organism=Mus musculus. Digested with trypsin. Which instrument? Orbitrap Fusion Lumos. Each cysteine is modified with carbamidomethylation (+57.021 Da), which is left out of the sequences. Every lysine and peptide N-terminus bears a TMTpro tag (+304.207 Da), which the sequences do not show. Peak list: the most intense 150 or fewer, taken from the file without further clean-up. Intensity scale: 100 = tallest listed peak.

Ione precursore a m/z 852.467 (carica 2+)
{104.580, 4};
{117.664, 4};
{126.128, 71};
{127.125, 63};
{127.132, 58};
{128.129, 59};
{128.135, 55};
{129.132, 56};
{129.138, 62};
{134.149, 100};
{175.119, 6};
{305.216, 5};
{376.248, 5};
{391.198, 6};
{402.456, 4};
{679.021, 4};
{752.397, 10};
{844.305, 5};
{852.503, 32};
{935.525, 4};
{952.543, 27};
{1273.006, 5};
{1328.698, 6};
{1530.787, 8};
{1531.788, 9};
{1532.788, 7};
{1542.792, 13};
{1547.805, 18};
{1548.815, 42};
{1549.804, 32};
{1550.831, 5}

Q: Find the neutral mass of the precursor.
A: Evaluating 2 × (m/z − 1.00728) gives 1702.919 Da.

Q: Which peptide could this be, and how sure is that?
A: ANFDKESER
Probability correct: 99%

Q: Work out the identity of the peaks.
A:
175.119 y1+
391.198 y3+
952.543 y5+
1328.698 y8+
376.248 b1+
752.397 b4+
935.525 y5-NH3+
305.216 cleaved tag
126.128 tag reporter
127.125 tag reporter
127.132 tag reporter
128.129 tag reporter
128.135 tag reporter
129.132 tag reporter
129.138 tag reporter
134.149 tag reporter

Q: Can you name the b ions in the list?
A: b1 and b4.

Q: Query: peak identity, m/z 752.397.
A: The signal at m/z 752.397 corresponds to b4+, namely the first 4 residues (ANFD), charge 1+.

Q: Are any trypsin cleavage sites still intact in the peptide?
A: Missed cleavage count: 1; located after K5.

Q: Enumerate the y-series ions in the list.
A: y1, y3, y5 and y8.